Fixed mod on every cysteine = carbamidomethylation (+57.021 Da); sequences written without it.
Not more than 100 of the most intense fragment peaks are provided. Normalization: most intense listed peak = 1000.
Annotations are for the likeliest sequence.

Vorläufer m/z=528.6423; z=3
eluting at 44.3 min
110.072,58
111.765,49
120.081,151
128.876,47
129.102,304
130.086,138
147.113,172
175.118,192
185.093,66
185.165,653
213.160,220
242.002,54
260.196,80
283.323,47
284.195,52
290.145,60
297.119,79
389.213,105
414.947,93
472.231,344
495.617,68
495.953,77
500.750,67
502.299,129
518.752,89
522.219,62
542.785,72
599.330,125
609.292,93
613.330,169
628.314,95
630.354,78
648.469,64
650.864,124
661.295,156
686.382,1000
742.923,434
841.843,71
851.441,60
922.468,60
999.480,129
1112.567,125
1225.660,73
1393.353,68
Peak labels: y1-H2O (129.102), y1-NH3 (130.086), y1 (147.113), a2 (185.165), b2 (213.160), y2 (260.196), b3 (284.195), y13+++ (495.617), y13+++ 13C (495.953), y11++ (650.864), y12++ (686.382), y13++ (742.923)
What it could be: {"VLAVNRGEKEDILK": "90%"}
Calculated monoisotopic mass: 1582.9043 Da | Error: +0.5 ppm | Share of listed intensity explained: 51% | Bond coverage: 5 of 13 | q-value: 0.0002 | Protein match: RNA helicase (BATR1942_21115, A0ABM5M4F1) | Location: 226-239 | Species: Bacillus atrophaeus | Order taken from the database: V4-I12

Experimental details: The sample derives from Bacillus atrophaeus ATCC 9372. The protease used was trypsin. Instrument of acquisition: Q Exactive HF.